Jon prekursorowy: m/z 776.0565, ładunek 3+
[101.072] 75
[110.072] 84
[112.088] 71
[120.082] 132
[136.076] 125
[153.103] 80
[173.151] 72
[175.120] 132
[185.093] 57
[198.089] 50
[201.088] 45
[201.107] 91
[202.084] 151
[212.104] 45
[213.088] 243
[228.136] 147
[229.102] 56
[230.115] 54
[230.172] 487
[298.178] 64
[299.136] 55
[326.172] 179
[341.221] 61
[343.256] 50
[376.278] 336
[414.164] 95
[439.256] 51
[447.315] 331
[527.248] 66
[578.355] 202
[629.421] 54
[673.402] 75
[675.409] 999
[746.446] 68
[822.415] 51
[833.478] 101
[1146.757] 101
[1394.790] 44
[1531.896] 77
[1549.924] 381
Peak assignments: 376.278 is y1+ +K(+229.16), 447.315 is y2+ +A, 578.355 is y3+ +M, 675.409 is y4+ +P, 746.446 is y5+ +A, 833.478 is y6+ +S, 202.084 is b2+ +SN, 299.136 is b3+ +P, 414.164 is b4+ +D, 527.248 is b5+ +I, 185.093 is internal PD-CO, 201.088 is internal AE, 201.107 is internal PM-CO, 212.104 is internal NP, 213.088 is internal PD, 229.102 is internal PM, 230.115 is internal TQ, 326.172 is internal PDI, 439.256 is internal PDII, 101.072 is Imm-Q, 120.082 is Imm-F, 136.076 is Imm-Y, 230.172 is whole tag
Possible peptides:
* SNPDIIFYGGAETQSAPMAK(+229.16) (prob. 99%)
Modifications: a TMT 6/10/11-plex tag on K20
Explained intensity: 72%
Backbone bonds with an ion: 10 of 19
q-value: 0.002
Protein: ABC-type transporter, periplasmic component: HAAT family (H16_A3630, Q0K5N4)
Protein positions: 223-242
Protein's organism: Cupriavidus necator

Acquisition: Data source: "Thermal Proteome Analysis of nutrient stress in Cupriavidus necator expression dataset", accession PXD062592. Species: Cupriavidus necator H16. Sample conditions: strain: H16; material: cells. Peptides were produced with trypsin as the protease. The experiment used Q Exactive as its mass spectrometer. Charge deconvolution was applied to those fragments whose charge was readable.